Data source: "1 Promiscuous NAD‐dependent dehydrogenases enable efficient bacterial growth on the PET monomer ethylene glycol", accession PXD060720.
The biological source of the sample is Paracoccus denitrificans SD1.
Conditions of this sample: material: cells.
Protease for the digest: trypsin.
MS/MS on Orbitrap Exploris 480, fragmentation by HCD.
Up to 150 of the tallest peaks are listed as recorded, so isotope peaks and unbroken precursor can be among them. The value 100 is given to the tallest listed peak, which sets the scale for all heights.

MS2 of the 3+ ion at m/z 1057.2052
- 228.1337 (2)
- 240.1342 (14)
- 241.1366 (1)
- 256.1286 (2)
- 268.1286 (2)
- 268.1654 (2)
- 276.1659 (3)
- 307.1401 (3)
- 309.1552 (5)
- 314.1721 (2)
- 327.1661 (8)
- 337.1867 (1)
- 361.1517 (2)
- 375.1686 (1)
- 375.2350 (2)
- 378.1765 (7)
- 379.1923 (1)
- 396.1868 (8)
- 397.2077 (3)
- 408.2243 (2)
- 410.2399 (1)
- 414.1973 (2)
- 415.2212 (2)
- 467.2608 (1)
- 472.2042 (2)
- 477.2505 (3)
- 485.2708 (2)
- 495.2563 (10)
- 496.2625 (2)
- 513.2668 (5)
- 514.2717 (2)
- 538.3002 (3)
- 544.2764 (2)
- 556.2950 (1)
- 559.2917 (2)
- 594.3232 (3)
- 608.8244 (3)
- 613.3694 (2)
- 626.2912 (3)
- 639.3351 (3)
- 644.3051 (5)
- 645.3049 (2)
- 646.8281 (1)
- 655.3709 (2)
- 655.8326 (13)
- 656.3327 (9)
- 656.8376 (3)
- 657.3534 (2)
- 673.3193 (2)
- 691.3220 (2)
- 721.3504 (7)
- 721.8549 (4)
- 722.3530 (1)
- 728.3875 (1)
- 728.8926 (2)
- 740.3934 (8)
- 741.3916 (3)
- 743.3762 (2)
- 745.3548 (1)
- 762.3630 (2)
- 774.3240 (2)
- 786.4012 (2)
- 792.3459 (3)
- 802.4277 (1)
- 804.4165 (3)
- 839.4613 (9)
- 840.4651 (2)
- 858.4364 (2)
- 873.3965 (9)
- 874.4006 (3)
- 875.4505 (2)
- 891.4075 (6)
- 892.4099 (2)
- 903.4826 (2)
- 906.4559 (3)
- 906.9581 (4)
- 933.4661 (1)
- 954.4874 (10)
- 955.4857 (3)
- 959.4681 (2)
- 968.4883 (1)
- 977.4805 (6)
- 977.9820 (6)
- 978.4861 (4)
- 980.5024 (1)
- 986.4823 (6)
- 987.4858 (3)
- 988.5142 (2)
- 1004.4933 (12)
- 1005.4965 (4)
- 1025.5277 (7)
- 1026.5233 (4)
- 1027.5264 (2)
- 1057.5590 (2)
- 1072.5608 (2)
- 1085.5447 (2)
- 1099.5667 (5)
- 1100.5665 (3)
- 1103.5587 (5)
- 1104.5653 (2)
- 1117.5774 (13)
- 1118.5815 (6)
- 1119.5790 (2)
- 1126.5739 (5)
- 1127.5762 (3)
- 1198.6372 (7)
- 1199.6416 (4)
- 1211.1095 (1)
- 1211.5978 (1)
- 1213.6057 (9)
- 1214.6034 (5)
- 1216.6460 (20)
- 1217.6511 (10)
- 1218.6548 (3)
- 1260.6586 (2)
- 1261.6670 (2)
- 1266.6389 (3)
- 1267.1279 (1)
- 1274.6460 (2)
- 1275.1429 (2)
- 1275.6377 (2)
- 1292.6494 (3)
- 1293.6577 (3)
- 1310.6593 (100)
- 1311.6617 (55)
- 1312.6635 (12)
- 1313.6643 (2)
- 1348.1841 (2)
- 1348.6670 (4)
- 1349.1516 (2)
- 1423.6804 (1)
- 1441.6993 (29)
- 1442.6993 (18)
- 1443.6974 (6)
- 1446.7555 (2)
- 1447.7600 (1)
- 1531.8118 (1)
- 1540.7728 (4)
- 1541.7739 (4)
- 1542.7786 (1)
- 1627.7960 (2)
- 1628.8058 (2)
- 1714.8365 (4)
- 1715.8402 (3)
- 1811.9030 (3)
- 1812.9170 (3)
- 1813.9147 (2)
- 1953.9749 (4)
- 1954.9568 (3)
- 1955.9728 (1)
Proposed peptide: EALTFDDVLLVPAASSVMPSTADVTTYVTR
Match confidence: 0.99
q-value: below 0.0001 | Protein: Inosine-5'-monophosphate dehydrogenase (guaB, A1AZL0) | Location: 5-34 | Organism: Paracoccus denitrificans | Observed mass: 3168.594 Da
Fragment ions: 240.1342 internal PAA, 241.1366 internal PAA iso1, 268.1654 internal VPA, 276.1659 y2, 314.1721 b3, 327.1661 internal PAAS, 375.2350 y3, 397.2077 b4-H2O, 414.1973 internal PAASS, 415.2212 b4, 472.2042 internal PSTAD, 513.2668 y9(2+), 538.3002 y4, 544.2764 b5-H2O, 646.8281 y12-H2O(2+), 655.8326 y12(2+), 656.3327 y12(2+) iso1, 656.8376 y12(2+) iso2, 721.3504 y13(2+), 721.8549 y13(2+) iso1, 722.3530 y13(2+) iso2, 740.3934 y6, 741.3916 y6 iso1, 774.3240 b7-H2O, 792.3459 b7, 839.4613 y7, 840.4651 y7 iso1, 873.3965 b8-H2O, 874.4006 b8-H2O iso1, 891.4075 b8, 892.4099 b8 iso1, 954.4874 y8, 955.4857 y8 iso1, 968.4883 y19-H2O(2+), 977.4805 y19(2+), 977.9820 y19(2+) iso1, 978.4861 y19(2+) iso2, 986.4823 b9-H2O, 987.4858 b9-H2O iso1, 1004.4933 b9, 1005.4965 b9 iso1, 1025.5277 y9, 1026.5233 y9 iso1, 1027.5264 y9 iso2, 1099.5667 b10-H2O, 1100.5665 b10-H2O iso1, 1117.5774 b10, 1118.5815 b10 iso1, 1119.5790 b10 iso2, 1126.5739 y10, 1127.5762 y10 iso1, 1198.6372 b11-H2O, 1199.6416 b11-H2O iso1, 1213.6057 y11, 1214.6034 y11 iso1, 1216.6460 b11, 1217.6511 b11 iso1, 1218.6548 b11 iso2, 1292.6494 y12-H2O, 1293.6577 y12-H2O iso1, 1310.6593 y12, 1311.6617 y12 iso1, 1312.6635 y12 iso2, 1313.6643 y12 iso3, 1423.6804 y13-H2O, 1441.6993 y13, 1442.6993 y13 iso1, 1443.6974 y13 iso2, 1540.7728 y14, 1541.7739 y14 iso1, 1542.7786 y14 iso2, 1627.7960 y15, 1628.8058 y15 iso1, 1714.8365 y16, 1715.8402 y16 iso1, 1953.9749 y19